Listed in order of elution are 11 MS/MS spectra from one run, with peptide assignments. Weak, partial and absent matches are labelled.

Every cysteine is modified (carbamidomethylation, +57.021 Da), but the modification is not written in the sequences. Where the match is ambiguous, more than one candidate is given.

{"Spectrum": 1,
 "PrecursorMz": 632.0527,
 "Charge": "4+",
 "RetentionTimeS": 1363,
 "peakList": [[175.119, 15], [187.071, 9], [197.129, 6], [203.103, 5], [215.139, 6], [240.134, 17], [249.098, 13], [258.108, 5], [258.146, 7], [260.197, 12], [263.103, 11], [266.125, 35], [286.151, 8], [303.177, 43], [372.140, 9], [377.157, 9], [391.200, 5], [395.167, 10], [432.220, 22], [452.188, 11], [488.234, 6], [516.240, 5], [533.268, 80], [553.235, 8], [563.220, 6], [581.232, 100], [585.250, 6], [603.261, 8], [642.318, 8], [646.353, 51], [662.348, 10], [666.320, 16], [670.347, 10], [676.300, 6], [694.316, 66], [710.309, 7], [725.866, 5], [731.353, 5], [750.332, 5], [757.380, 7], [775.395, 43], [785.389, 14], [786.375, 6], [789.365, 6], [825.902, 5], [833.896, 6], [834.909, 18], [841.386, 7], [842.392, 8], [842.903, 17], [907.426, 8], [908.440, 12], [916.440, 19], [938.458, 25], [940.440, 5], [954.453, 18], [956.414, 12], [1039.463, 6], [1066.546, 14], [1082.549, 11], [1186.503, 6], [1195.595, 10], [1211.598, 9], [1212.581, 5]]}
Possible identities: no confident match

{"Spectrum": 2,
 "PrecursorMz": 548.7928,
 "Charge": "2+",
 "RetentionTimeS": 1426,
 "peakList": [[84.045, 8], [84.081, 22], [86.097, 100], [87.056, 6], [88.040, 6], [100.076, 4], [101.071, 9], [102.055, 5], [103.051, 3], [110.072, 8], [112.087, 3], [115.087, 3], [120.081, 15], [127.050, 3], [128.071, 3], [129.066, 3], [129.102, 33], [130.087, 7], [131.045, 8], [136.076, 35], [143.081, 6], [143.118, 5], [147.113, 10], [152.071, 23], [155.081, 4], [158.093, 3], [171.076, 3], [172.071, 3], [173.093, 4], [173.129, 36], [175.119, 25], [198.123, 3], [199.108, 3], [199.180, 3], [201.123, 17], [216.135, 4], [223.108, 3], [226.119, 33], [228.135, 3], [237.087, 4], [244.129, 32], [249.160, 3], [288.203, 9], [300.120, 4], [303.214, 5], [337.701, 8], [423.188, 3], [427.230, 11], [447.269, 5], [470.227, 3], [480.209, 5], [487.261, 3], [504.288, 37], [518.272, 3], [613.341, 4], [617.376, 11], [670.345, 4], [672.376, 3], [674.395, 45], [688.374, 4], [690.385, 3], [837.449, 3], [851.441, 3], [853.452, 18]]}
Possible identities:
- (+43.01)-SLYGVGSSKR, probable, 85%
Modifications: carbamylation on the N-terminus | Elemental formula: C46H77N15O16 | Calculated monoisotopic mass: 1095.5673 Da | Precursor mass error: +3.4 ppm | Matched intensity: 44% | Bonds covered: 5 of 9
Fragment annotation: 86.097 (immonium L/I), 136.076 (immonium Y), 226.119 (b(2)-H2O), 244.129 (b(2)), 175.119 (y(1)), 84.081 (immonium K-NH3), 853.452 (y(8)), 427.230 (y(8)²⁺), 131.045 (b(1)), 303.214 (y(2)), 216.135 (a(2)), 112.087 (immonium R-NH3), 158.093 (y(1)-NH3), 672.376 (y(7)-H2O), 690.385 (y(7)), 103.051 (a(1))

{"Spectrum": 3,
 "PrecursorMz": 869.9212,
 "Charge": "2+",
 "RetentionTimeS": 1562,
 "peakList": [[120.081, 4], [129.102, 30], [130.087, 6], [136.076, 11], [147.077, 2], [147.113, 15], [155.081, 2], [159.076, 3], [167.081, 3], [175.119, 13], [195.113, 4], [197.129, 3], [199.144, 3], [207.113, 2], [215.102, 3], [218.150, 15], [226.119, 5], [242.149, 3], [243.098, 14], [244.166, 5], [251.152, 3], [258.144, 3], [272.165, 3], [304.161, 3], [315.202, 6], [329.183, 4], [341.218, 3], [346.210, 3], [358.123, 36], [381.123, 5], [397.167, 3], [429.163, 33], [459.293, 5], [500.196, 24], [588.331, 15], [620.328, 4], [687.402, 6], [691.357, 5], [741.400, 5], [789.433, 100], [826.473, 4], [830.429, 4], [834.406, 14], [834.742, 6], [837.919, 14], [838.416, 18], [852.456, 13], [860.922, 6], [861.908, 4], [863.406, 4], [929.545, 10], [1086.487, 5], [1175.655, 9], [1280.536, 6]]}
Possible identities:
- (+27.99)-DVDAAYM(+15.99)NKVELQAK, probable, 90%
Modifications: formylation on the N-terminus and oxidation on M7 | Elemental formula: C74H119N19O27S | Calculated monoisotopic mass: 1737.8244 Da | Precursor mass error: +2.0 ppm | Matched intensity: 54% | Bonds covered: 11 of 14
Fragment annotation: 358.123 (b(3)), 429.163 (b(4)), 129.102 (y(1)-H2O), 500.196 (b(5)), 838.416 (precursor-CH4SO²⁺+i), 147.113 (y(1)), 218.150 (y(2)), 588.331 (y(5)), 243.098 (b(2)), 837.919 (precursor-CH4SO²⁺), 136.076 (immonium Y), 929.545 (y(8)), 130.087 (y(1)-NH3), 687.402 (y(6)), 860.922 (precursor-H2O²⁺), 1280.536 (b(11)), 459.293 (y(4)), 691.357 (y(12)²⁺), 620.328 (y(10)²⁺), 329.183 (y(3)-NH3), 346.210 (y(3)), 215.102 (a(2)), 242.149 (internal LQ)

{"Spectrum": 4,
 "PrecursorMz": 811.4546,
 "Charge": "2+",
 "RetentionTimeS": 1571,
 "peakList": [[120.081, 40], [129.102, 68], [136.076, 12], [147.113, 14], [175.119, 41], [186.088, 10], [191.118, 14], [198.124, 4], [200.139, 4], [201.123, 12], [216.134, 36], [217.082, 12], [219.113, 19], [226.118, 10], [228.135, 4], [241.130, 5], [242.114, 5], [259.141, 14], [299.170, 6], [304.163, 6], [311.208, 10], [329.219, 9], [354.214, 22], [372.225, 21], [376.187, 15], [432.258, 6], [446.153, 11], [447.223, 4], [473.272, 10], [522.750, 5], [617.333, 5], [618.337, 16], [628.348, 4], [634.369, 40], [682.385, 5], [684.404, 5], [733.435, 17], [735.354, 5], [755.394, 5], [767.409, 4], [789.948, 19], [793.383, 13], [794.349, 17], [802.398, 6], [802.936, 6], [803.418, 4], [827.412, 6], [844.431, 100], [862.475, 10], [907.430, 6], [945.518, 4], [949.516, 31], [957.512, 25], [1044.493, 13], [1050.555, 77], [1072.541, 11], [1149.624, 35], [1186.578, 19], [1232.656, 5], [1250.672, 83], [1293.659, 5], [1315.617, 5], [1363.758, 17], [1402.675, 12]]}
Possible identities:
- (+43.01)-SKITVTSEVPFSKR, favoured, 75%
- SK(+43.01)ITVTSEVPFSKR, outside chance, 10%
Fragment annotation for the first candidate: 1250.672 (y(11)), 1050.555 (y(9)), 175.119 (y(1)), 120.081 (immonium F), 634.369 (y(5)), 216.134 (internal SK), 1149.624 (y(10)), 949.516 (y(8)), 354.214 (b(3)-H2O), 372.225 (b(3)), 733.435 (y(6)), 1363.758 (y(12)), 259.141 (b(2)), 217.082 (internal SE), 201.123 (internal TV), 862.475 (y(7)), 473.272 (b(4)), 802.936 (precursor-NH3²⁺), 241.130 (b(2)-H2O), 242.114 (b(2)-NH3), 1232.656 (b(11)), 682.385 (y(12)²⁺), 617.333 (y(5)-NH3), 198.124 (internal SK-H2O)

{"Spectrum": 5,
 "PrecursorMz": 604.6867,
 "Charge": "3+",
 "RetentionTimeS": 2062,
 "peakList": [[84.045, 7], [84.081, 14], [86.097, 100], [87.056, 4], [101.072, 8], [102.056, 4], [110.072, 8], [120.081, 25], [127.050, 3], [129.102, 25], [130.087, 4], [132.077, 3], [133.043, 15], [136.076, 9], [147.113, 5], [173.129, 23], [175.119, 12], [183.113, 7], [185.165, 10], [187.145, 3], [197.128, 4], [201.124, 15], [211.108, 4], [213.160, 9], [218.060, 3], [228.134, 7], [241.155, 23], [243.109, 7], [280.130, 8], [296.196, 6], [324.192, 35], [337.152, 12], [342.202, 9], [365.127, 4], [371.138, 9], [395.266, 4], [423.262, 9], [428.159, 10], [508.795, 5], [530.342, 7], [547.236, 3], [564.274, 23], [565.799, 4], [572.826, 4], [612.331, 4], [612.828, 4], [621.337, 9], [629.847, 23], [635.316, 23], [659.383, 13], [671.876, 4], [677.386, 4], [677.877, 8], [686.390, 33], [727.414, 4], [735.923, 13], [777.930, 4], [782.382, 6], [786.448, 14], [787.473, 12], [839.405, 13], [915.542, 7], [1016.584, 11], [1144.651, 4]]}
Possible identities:
- (+27.99)-VLTVINQTQKENLRK, favoured, 80%
Fragment annotation: 86.097 (immonium L/I), 324.192 (b(3)-H2O), 686.390 (y(11)²⁺), 129.102 (y(1)-H2O), 173.129 (internal TV-CO), 629.847 (y(10)²⁺), 241.155 (b(2)), 201.124 (internal TV), 84.081 (immonium K-NH3), 786.448 (y(13)²⁺), 659.383 (y(5)), 735.923 (y(12)²⁺), 787.473 (y(6)), 1016.584 (y(8)), 423.262 (b(4)-H2O), 621.337 (y(10)-NH3²⁺), 342.202 (b(3)), 213.160 (a(2)), 101.072 (immonium Q), 677.877 (y(11)-NH3²⁺), 84.045 (immonium E-H2O), 915.542 (y(7)), 228.134 (internal IN), 183.113 (internal TV-H2O), 530.342 (y(4)), 243.109 (internal NQ), 147.113 (y(1)), 508.795 (y(8)²⁺), 102.056 (immonium E), 87.056 (immonium N), 677.386 (y(11)-H2O²⁺), 1144.651 (y(9)), 130.087 (y(1)-NH3), 777.930 (y(13)-NH3²⁺), 727.414 (y(12)-NH3²⁺), 572.826 (y(9)²⁺)

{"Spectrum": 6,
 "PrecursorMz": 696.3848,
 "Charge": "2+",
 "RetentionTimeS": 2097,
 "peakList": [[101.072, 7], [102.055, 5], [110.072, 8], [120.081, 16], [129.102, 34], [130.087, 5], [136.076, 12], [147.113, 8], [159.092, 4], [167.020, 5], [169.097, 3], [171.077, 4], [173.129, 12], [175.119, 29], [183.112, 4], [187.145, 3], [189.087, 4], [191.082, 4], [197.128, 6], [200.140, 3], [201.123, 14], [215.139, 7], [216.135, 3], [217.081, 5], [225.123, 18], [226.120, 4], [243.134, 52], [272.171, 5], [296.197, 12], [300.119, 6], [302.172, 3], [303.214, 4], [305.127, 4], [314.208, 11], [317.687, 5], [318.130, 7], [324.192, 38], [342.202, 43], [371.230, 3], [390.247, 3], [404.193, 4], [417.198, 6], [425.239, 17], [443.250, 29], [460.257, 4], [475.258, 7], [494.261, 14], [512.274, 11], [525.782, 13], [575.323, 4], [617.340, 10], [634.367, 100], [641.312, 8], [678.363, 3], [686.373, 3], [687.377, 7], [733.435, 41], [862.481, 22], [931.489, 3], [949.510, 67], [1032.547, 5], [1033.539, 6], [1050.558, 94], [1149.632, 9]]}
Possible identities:
- (+27.99)-ITVTSEVPFSKR, probable, 90%
Modifications: formylation on the N-terminus | Elemental formula: C62H102N16O20 | Calculated monoisotopic mass: 1390.7456 Da | Precursor mass error: +6.8 ppm | Matched intensity: 82% | Bonds covered: 9 of 11 | Source protein: Large ribosomal subunit protein eL22 (Rpl22, P67984)
Fragment annotation: 634.367 (y(5)), 1050.558 (y(9)), 949.510 (y(8)), 243.134 (b(2)), 342.202 (b(3)), 733.435 (y(6)), 324.192 (b(3)-H2O), 443.250 (b(4)), 175.119 (y(1)), 862.481 (y(7)), 225.123 (b(2)-H2O), 425.239 (b(4)-H2O), 120.081 (immonium F), 201.123 (internal TV), 525.782 (y(9)²⁺), 173.129 (internal TV-CO), 314.208 (a(3)), 512.274 (b(5)-H2O), 617.340 (y(5)-NH3), 1149.632 (y(10)), 641.312 (b(6)-H2O), 215.139 (a(2)), 687.377 (precursor-H2O²⁺), 475.258 (y(8)²⁺), 318.130 (internal TSE), 300.119 (internal TSE-H2O), 197.128 (internal VP), 417.198 (internal VTSE), 1033.539 (y(9)-NH3), 102.055 (immonium E), 1032.547 (y(9)-H2O), 217.081 (internal SE), 303.214 (y(2)), 183.112 (internal TV-H2O), 460.257 (internal PFSK), 189.087 (internal TS), 171.077 (internal TS-H2O), 390.247 (y(3)), 302.172 (internal TVT), 216.135 (internal SK)

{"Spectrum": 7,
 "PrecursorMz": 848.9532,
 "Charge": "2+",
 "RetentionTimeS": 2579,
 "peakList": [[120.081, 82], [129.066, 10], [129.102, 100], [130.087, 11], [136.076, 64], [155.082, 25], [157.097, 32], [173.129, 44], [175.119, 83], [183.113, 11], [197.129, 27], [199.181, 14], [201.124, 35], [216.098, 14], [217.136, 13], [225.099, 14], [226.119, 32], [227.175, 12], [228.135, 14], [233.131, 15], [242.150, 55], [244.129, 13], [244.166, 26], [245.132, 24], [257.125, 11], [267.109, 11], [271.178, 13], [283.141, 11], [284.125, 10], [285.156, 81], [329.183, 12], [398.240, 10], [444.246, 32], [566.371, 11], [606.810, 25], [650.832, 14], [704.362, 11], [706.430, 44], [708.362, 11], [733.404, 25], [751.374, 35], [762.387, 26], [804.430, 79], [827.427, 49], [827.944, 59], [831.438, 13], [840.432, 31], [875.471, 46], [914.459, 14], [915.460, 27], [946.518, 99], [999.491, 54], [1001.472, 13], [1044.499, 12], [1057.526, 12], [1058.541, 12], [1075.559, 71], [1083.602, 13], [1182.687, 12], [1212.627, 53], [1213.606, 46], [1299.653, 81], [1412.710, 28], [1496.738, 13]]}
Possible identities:
- (+43.01)-LQISHEAAACITALR, probable, 90%
Modifications: carbamylation on the N-terminus | Elemental formula: C71H121N23O23S | Calculated monoisotopic mass: 1695.8726 Da | Precursor mass error: +11.3 ppm | Matched intensity: 54% | Bonds covered: 10 of 14 | Source protein: ATP-dependent RNA helicase A (Dhx9, E9QNN1)
Fragment annotation: 129.102 (a(1)), 946.518 (y(9)), 175.119 (y(1)), 285.156 (b(2)), 1299.653 (y(12)), 804.430 (y(7)), 1075.559 (y(10)), 242.150 (internal QI), 1212.627 (y(11)), 875.471 (y(8)), 173.129 (internal IS-CO), 201.124 (internal IS), 751.374 (b(6)), 157.097 (b(1)), 840.432 (precursor-NH3²⁺), 762.387 (y(14)-NH3²⁺), 606.810 (y(11)²⁺), 733.404 (y(6)), 225.099 (internal SH), 271.178 (y(2)-NH3), 329.183 (internal QIS), 1058.541 (y(10)-NH3), 183.113 (internal IS-H2O), 267.109 (internal HE), 398.240 (b(3))

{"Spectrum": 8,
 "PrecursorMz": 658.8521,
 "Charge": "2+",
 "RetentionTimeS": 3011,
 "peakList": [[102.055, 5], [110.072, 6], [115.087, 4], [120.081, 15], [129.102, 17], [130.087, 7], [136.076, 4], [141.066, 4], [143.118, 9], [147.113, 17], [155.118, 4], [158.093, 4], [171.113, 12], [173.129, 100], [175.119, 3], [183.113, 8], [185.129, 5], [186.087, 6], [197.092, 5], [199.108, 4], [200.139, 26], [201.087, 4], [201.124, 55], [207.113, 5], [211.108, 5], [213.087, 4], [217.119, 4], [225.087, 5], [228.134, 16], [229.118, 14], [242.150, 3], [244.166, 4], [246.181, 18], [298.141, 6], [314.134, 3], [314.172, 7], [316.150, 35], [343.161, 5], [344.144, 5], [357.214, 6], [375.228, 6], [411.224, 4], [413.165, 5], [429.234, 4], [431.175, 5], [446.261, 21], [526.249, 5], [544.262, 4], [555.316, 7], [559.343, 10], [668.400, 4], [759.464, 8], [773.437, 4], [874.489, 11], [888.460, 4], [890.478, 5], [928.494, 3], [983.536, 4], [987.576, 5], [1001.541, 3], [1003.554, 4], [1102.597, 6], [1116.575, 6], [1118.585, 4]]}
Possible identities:
- SLDLDGIIS(+27.99)EVK, probable, 85%
Modifications: formylation on S9 | Elemental formula: C57H97N13O22 | Calculated monoisotopic mass: 1315.6871 Da | Precursor mass error: +1.9 ppm | Matched intensity: 58% | Bonds covered: 7 of 11 | Source protein: Keratin, type II cytoskeletal 1 (Krt1, P04104)
Fragment annotation: 173.129 (a(2)), 201.124 (b(2)), 316.150 (b(3)), 246.181 (y(2)), 129.102 (y(1)-H2O), 147.113 (y(1)), 229.118 (internal LD), 171.113 (internal GI), 143.118 (internal GI-CO), 183.113 (b(2)-H2O), 130.087 (y(1)-NH3), 298.141 (b(3)-H2O), 1116.575 (y(10)), 357.214 (y(3)-H2O), 375.228 (y(3)), 344.144 (internal DLD), 102.055 (immonium E), 526.249 (b(5)-H2O), 888.460 (y(8)), 411.224 (b(4)-H2O), 429.234 (b(4)), 983.536 (y(9)-H2O), 544.262 (b(5)), 773.437 (y(7))

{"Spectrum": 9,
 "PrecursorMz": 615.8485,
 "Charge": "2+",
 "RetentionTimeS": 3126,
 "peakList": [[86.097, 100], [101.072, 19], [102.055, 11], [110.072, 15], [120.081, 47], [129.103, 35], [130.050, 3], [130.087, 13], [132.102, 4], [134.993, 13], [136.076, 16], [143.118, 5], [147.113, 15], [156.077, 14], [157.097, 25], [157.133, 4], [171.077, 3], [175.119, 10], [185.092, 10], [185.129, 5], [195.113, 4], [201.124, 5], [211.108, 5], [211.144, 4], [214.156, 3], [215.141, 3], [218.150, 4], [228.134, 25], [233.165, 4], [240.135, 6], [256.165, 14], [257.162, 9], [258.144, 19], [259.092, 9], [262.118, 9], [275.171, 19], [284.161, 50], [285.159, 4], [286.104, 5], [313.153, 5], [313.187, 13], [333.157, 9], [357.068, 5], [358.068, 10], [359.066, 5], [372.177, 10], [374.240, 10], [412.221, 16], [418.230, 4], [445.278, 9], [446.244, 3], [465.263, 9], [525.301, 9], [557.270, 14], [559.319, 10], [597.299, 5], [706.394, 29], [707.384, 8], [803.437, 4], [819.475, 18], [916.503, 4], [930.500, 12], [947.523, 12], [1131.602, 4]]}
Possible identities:
- (+27.99)-GVVQLFNAVQK, probable, 90%
Modifications: formylation on the N-terminus | Elemental formula: C56H91N15O16 | Calculated monoisotopic mass: 1229.6768 Da | Precursor mass error: +4.6 ppm | Matched intensity: 67% | Bonds covered: 9 of 10 | Source protein: RRP15-like protein (Rrp15, Q9CYX7)
Fragment annotation: 86.097 (immonium L/I), 284.161 (b(3)), 120.081 (immonium F), 129.103 (y(1)-H2O), 706.394 (y(6)), 157.097 (a(2)), 228.134 (internal VQ), 101.072 (immonium Q), 258.144 (y(2)-NH3), 275.171 (y(2)), 819.475 (y(7)), 412.221 (b(4)), 147.113 (y(1)), 256.165 (a(3)), 130.087 (y(1)-NH3), 930.500 (y(8)-NH3), 947.523 (y(8)), 559.319 (y(5)), 374.240 (y(3)), 185.092 (b(2)), 257.162 (y(2)-H2O), 445.278 (y(4)), 333.157 (internal FNA), 525.301 (b(5)), 262.118 (internal FN)

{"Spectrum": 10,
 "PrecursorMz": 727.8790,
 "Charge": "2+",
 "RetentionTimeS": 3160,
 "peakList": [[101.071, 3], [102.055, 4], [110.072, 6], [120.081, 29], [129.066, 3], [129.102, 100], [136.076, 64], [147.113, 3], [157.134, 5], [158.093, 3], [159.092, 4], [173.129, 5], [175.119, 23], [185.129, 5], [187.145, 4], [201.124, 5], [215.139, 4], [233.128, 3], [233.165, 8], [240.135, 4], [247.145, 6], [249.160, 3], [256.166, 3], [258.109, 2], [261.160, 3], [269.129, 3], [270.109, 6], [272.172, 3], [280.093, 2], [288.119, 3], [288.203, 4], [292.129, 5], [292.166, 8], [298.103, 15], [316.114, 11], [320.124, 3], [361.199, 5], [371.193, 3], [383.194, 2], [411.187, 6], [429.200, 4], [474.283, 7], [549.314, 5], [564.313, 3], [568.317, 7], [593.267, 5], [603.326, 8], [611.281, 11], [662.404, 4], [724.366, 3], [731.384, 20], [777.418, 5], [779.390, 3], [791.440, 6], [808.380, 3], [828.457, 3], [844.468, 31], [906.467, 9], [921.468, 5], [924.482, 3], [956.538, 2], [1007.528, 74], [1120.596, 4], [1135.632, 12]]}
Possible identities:
- (+27.99)-GAYKYIQELWR, uncertain, 60%
Fragment annotation: 1007.528 (y(7)), 136.076 (immonium Y), 844.468 (y(6)), 175.119 (y(1)), 731.384 (y(5)), 1135.632 (y(8)), 611.281 (b(5)), 292.166 (internal YK), 603.326 (y(4)), 568.317 (y(8)²⁺), 474.283 (y(3)), 361.199 (y(2)), 593.267 (b(5)-H2O), 292.129 (a(3)), 102.055 (immonium E), 159.092 (immonium W), 101.071 (immonium Q), 320.124 (b(3)), 371.193 (internal IQE), 129.066 (a(2)), 158.093 (y(1)-NH3), 724.366 (b(6)), 258.109 (internal QE)

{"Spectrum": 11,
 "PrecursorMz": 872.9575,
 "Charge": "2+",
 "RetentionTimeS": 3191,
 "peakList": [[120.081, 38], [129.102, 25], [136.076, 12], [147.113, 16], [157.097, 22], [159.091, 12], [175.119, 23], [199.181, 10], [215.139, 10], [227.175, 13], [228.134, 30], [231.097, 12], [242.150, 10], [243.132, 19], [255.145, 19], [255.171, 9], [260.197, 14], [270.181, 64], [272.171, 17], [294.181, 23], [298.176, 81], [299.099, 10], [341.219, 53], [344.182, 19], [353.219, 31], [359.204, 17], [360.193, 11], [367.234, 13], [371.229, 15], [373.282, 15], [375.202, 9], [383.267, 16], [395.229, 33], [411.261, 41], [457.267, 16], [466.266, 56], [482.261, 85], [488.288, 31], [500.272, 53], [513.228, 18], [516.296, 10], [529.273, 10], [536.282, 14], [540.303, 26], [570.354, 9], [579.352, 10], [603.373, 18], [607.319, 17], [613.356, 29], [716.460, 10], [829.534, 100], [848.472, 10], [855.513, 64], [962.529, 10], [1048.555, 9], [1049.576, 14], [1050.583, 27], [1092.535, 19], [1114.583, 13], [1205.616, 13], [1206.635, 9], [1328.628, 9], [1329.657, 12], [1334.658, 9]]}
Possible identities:
- (+27.99)-GVLLEIEDLQANQFK, uncertain, 60%
Fragment annotation: 298.176 (b(3)), 270.181 (a(3)), 411.261 (b(4)), 120.081 (immonium F), 540.303 (b(5)), 129.102 (y(1)-H2O), 294.181 (y(2)), 157.097 (a(2)), 1092.535 (y(9)), 607.319 (y(5)), 383.267 (a(4)), 147.113 (y(1)), 536.282 (y(4)), 1205.616 (y(10)), 1334.658 (y(11))

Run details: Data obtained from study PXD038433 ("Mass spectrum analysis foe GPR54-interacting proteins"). Source organism: Mus musculus. The study asks how the GPCR Gpr54, activated by kisspeptin-10 (Kp-10), controls Src kinase activity in osteoclasts. Gpr54 was immunoprecipitated from RAW264.7 macrophage lysates with or without 20 minutes of Kp-10 treatment, and co-precipitated proteins, especially phosphatases, were identified by label-free mass spectrometry. Sample conditions: strain: RAW264.7; material: macrophage cell line whole-cell lysate; time: 20 minutes; extract: anti-Gpr54 immunoprecipitation, on-bead tryptic digest. Digestion of the proteins employed trypsin. Spectra were recorded on Q Exactive using HCD fragmentation.